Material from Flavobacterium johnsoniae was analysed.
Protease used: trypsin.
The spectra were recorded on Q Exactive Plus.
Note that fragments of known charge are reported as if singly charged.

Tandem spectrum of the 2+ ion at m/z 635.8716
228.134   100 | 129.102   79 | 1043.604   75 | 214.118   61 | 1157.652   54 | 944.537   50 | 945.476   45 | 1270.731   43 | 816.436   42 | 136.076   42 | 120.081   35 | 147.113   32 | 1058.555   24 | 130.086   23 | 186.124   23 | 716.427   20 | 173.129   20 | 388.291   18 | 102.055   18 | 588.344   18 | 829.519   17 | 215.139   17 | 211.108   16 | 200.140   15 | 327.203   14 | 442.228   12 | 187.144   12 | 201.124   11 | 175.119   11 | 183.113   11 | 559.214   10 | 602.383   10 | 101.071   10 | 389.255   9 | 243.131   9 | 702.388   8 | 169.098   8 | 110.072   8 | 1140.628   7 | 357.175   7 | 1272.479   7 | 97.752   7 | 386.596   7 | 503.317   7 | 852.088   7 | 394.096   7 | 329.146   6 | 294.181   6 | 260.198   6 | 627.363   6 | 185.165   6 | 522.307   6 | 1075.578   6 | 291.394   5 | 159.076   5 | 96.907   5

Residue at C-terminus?
K, lysine.

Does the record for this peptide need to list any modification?
No.

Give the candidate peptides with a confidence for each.
INVDLNVDKLK, very high, 99%

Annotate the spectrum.
129.102: y1-H2O
130.086: y1-NH3
147.113: y1
186.124: internal NV-CO
200.140: a2
211.108: b2-NH3
214.118: internal NV
228.134: b2
260.198: y2
327.203: b3
329.146: internal NVD
388.291: y3
442.228: b4
503.317: y4
522.307: y9 2+
602.383: y5
627.363: p-NH3 2+
716.427: y6
829.519: y7
944.537: y8
1043.604: y9
1140.628: y10-NH3
1157.652: y10
1270.731: p